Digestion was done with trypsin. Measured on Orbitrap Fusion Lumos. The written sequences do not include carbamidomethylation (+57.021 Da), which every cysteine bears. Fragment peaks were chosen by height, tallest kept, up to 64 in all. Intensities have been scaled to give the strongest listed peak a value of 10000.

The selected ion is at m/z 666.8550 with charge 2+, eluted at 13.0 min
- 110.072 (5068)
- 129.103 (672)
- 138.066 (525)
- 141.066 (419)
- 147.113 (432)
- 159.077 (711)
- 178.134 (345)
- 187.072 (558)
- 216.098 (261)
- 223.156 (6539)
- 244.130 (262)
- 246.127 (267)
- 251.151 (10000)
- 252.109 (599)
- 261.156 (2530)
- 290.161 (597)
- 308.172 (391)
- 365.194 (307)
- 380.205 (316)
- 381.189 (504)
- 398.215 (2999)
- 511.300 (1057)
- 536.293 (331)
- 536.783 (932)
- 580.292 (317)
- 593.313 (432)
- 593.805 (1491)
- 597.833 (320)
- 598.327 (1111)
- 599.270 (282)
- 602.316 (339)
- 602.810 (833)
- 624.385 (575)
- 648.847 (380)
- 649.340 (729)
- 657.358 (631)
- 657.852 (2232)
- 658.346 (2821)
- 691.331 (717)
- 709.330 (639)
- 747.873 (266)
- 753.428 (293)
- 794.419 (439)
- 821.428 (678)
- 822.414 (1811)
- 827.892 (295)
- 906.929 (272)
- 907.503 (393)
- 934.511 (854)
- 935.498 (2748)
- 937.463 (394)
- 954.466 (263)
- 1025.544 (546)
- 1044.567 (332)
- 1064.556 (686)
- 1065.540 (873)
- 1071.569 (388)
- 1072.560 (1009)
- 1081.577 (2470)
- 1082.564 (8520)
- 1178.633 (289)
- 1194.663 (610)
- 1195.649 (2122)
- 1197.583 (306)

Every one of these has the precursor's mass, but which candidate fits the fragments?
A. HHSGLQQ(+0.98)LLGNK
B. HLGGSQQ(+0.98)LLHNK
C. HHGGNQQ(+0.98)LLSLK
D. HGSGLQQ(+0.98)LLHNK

Select B (HLGGSQQ(+0.98)LLHNK).

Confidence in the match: very strong
Fragment matches: b2 at 251.151, y10 at 1082.564, a2 at 223.156, immonium H at 110.072, y3 at 398.215, p-NH3++ at 658.346, b9 at 935.498, y2 at 261.156, p-H2O++ at 657.852, y11 at 1195.649, b8 at 822.414, b11++ at 593.805, y11++ at 598.327, y4 at 511.300, b10 at 1072.560, b10++ at 536.783, y10-NH3 at 1065.540, y10-H2O at 1064.556, y1-H2O at 129.103, b7 at 709.330, int. HN at 252.109, b3-H2O at 290.161, y5 at 624.385, y9 at 1025.544, y3-NH3 at 381.189, a8 at 794.419, y1 at 147.113, a9 at 907.503, b3 at 308.172, a10 at 1044.567, b6 at 580.292, y3-H2O at 380.205, b4 at 365.194, y6 at 753.428, y11-NH3 at 1178.633, y2-NH3 at 244.130, int. SQ at 216.098